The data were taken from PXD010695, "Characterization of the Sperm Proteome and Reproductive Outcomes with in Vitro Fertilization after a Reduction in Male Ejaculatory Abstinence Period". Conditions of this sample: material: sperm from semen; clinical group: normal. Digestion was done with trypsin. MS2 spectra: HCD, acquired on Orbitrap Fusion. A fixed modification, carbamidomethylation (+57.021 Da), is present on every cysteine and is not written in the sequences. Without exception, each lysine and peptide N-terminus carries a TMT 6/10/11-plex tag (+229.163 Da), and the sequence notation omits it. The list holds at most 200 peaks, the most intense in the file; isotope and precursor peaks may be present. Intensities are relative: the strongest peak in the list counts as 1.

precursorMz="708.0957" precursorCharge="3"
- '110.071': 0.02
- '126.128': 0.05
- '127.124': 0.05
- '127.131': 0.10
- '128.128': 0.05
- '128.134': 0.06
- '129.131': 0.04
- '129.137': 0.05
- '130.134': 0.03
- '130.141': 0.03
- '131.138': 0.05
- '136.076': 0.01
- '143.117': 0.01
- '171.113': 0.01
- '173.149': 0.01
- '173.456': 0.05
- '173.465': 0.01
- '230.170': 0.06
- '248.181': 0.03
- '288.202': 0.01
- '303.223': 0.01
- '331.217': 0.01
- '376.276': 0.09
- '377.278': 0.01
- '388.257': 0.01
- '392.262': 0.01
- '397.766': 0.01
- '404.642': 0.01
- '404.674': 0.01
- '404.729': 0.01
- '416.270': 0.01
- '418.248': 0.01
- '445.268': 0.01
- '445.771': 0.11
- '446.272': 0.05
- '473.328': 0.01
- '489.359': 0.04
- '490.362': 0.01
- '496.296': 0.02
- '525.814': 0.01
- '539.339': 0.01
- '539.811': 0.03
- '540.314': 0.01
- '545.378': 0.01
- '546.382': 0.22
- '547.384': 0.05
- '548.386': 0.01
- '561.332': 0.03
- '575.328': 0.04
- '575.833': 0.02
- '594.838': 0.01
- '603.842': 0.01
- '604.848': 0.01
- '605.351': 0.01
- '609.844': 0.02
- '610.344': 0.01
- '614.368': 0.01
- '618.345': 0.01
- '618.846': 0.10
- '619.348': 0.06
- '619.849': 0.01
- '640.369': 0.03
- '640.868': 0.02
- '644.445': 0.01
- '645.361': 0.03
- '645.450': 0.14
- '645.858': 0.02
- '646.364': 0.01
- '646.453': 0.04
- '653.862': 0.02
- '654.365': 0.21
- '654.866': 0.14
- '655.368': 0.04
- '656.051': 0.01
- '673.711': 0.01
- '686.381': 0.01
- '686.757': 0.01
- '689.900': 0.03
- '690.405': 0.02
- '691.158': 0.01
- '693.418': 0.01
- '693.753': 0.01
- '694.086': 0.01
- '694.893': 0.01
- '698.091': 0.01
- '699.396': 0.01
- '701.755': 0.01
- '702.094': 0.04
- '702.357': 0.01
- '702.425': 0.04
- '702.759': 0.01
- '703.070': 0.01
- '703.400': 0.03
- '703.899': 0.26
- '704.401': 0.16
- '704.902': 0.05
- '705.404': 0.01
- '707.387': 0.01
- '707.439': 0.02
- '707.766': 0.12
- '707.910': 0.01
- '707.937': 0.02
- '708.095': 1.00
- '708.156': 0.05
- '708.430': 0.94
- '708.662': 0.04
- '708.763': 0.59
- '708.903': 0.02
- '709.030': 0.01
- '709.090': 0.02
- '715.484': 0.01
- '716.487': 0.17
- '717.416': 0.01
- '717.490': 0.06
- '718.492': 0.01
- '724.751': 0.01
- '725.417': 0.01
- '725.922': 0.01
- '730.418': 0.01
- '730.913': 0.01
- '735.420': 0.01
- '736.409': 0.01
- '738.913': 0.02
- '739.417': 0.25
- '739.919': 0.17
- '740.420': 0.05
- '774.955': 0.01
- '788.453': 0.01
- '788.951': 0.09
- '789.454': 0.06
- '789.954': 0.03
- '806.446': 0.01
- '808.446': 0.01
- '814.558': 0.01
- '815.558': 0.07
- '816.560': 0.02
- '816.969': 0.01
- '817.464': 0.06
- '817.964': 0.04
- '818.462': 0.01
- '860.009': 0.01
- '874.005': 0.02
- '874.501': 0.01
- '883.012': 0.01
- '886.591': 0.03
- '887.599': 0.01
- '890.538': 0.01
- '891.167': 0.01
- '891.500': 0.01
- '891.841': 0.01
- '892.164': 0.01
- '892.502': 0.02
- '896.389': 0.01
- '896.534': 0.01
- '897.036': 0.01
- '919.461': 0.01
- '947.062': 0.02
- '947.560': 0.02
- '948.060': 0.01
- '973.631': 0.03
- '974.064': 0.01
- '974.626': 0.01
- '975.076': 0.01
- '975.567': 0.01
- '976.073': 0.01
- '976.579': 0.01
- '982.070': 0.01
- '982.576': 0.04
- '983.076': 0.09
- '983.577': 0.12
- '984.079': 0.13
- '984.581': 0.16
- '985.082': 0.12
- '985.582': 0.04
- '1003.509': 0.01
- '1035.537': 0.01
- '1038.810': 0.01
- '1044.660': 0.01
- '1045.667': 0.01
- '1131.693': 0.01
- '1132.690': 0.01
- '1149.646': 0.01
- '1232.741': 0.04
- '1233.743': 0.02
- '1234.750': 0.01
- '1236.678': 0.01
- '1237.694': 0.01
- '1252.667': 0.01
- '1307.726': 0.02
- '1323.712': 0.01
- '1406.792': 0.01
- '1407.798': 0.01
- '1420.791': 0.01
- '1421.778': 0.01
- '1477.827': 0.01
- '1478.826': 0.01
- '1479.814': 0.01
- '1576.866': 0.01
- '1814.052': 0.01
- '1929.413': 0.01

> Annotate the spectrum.
376.276 [y1 +K], 489.359 [y2 +L], 546.382 [y3 +G], 645.450 [y4 +V], 716.487 [y5 +A], 815.558 [y6 +V], 886.591 [y7 +A], 973.631 [y8 +S], 1044.660 [y9 +A], 1131.693 [y10 +S], 1232.741 [y11 +T], 896.534 [y14++ +SKD], 331.217 [b1 +T], 418.248 [b2 +S], 388.257 [b3++ +K], 890.538 [b4 +D], 445.771 [b4++], 496.296 [b5++ +T], 539.811 [b6++ +S], 1149.646 [b7 +A], 575.328 [b7++], 1236.678 [b8 +S], 618.846 [b8++], 1307.726 [b9 +A], 654.365 [b9++], 1406.792 [b10 +V], 703.899 [b10++], 1477.827 [b11 +A], 739.417 [b11++], 788.951 [b12++ +V], 817.464 [b13++ +G], 874.005 [b14++ +L], 609.844 [b8-H2O++], 645.361 [b9-H2O++], 694.893 [b10-H2O++], 730.418 [b11-H2O++], 303.223 [a1], 702.094 [p-H2O+++], 708.095 [p+++], 143.117 [int. AV-CO], 171.113 [int. AV], 230.170 [cleaved tag], 126.128 [tag reporter], 127.124 [tag reporter], 127.131 [tag reporter], 128.128 [tag reporter], 128.134 [tag reporter], 129.131 [tag reporter], 129.137 [tag reporter], 130.134 [tag reporter], 130.141 [tag reporter], 131.138 [tag reporter], 377.278 [y1 M+1], 446.272 [b4++ M+1], 490.362 [y2 M+1], 540.314 [b6++ M+1], 547.384 [y3 M+1], 548.386 [y3 M+2], 575.833 [b7++ M+1], 610.344 [b8-H2O++ M+1], 619.348 [b8++ M+1], 619.849 [b8++ M+2], 645.858 [b9-H2O++ M+1], 646.364 [b9-H2O++ M+2], 646.453 [y4 M+1], 654.866 [b9++ M+1], 655.368 [b9++ M+2], 702.425 [p-H2O+++ M+1], 702.759 [p-H2O+++ M+2], 704.401 [b10++ M+1], 704.902 [b10++ M+2], 705.404 [b10++ M+3], 708.430 [p+++ M+1], 708.763 [p+++ M+2], 717.490 [y5 M+1], 718.492 [y5 M+2], 730.913 [b11-H2O++ M+1], 739.919 [b11++ M+1], 740.420 [b11++ M+2], 789.454 [b12++ M+1], 789.954 [b12++ M+2], 816.560 [y6 M+1], 817.964 [b13++ M+1], 818.462 [b13++ M+2], 874.501 [b14++ M+1], 887.599 [y7 M+1], 897.036 [y14++ M+1], 974.626 [y8 M+1], 1045.667 [y9 M+1], 1132.690 [y10 M+1], 1233.743 [y11 M+1], 1234.750 [y11 M+2], 1407.798 [b10 M+1], 1478.826 [b11 M+1]

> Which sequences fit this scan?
{"TSKDTSASAVAVGLK": "confident"}

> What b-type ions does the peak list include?
b1, b2, b3, b4, b5, b6, b7, b8, b9, b10, b11, b12, b13 and b14.

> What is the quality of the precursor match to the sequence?
Using the theoretical m/z of 708.0944, one obtains an error of +1.8 ppm.

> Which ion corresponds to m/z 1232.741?
mz=1232.741; ion=y11; description=the last 11 residues (TSASAVAVGLK), charge 1+